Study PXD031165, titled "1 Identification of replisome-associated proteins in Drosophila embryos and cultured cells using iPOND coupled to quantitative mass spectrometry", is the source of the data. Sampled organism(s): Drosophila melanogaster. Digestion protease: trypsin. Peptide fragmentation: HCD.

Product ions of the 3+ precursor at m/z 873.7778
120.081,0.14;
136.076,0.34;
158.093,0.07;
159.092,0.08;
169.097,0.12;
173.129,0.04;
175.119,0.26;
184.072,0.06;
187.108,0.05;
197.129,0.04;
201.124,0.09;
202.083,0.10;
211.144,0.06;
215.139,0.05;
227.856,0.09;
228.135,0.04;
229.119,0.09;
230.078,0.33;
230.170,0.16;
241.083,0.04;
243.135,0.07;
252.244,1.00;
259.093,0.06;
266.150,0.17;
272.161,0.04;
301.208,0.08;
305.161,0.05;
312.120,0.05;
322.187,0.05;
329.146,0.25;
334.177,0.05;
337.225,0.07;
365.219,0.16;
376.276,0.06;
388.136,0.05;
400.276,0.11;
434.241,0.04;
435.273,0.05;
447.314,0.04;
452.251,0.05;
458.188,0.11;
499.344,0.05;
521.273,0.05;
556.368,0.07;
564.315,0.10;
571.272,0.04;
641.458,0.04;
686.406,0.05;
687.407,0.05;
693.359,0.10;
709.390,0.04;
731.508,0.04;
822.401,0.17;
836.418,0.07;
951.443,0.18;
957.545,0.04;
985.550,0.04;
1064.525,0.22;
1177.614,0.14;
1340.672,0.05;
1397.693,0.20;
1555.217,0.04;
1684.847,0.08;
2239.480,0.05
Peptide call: NDVELPPAVSSLGYLLEEEELFR, 99%
Formula: C118H183N27O40; Calculated monoisotopic mass: 2618.3116 Da; Error: +0.0 ppm; Matched intensity: 63%; Cleavages seen: 17 of 22; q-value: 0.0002; Residues whose order the peaks leave open: N1-D2, P6-A8, S10-L12
Annotated peaks: 175.119 (y1), 322.187 (y2), 435.273 (y3), 564.315 (y4), 693.359 (y5), 822.401 (y6), 951.443 (y7), 1064.525 (y8), 1177.614 (y9), 1340.672 (y10), 1397.693 (y11), 1684.847 (y14), 230.078 (b2), 329.146 (b3), 458.188 (b4), 571.272 (b5), 836.418 (b8), 158.093 (y1-NH3), 305.161 (y2-NH3), 312.120 (b3-NH3), 202.083 (a2), 169.097 (internal PA), 173.129 (internal SL-CO), 187.108 (internal VS), 201.124 (internal SL), 211.144 (internal LP), 215.139 (internal EL-CO), 229.119 (internal VE), 241.083 (internal EE-H2O), 243.135 (internal EL), 259.093 (internal EE), 266.150 (internal PPA), 334.177 (internal LGY), 365.219 (internal PPAV), 388.136 (internal EEE), 452.251 (internal PPAVS), 120.081 (imm F), 136.076 (imm Y)